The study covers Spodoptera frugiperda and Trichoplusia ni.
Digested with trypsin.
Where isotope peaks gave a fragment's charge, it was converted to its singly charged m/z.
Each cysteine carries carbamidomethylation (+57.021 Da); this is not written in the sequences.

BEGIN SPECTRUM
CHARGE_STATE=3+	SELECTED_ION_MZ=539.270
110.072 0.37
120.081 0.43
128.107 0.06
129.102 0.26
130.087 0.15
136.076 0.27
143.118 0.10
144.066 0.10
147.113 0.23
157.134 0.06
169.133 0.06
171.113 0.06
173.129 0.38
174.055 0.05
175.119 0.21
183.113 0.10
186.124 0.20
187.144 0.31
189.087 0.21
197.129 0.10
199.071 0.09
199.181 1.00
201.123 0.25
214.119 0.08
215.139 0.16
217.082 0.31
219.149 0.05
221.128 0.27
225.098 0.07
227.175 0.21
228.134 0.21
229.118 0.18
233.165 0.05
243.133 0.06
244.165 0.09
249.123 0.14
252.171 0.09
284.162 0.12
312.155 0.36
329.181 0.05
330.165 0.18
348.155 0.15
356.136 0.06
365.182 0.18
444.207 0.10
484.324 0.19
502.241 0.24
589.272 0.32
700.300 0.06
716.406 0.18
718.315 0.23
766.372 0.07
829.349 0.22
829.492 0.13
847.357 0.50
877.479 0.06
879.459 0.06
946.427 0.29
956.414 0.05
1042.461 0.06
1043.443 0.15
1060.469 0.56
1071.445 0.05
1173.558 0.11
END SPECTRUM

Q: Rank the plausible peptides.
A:
1) LLDTINVEESHW[Dioxidation]K	probable, 90%

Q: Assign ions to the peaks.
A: y1 (147.113), y2 (365.182), y3 (502.241), y4 (589.272), y5 (718.315), y6 (847.357), y7 (946.427), y8 (1060.469), y9 (1173.558), b2 (227.175), y1-H2O (129.102), y1-NH3 (130.087), y2-NH3 (348.155), y5-H2O (700.300), y6-H2O (829.349), y8-H2O (1042.461), y8-NH3 (1043.443), a2 (199.181), int(NV-CO) (186.124), int(TI-CO) (187.144), int(DT-CO) (189.087), int(TI-H2O) (197.129), int(DT-H2O) (199.071), int(LD-CO) (201.123), int(NV) (214.119), int(TI) (215.139), int(DT) (217.082), int(SH) (225.098), int(IN) (228.134), int(LD) (229.118), int(LDT-H2O) (312.155), int(TIN) (329.181), int(LDT) (330.165), int(HW[Dioxidation]) (356.136), int(DTIN) (444.207), immonium H (110.072)

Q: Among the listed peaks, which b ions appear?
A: b2.

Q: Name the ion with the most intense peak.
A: Ion: a2. m/z: 199.181. Corresponds to the first 2 residues (LL), charge 1+, minus CO.

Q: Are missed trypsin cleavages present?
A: Zero missed sites.

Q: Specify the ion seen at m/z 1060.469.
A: At m/z 1060.469: y8, corresponding to the last 8 residues (NVEESHWK), charge 1+.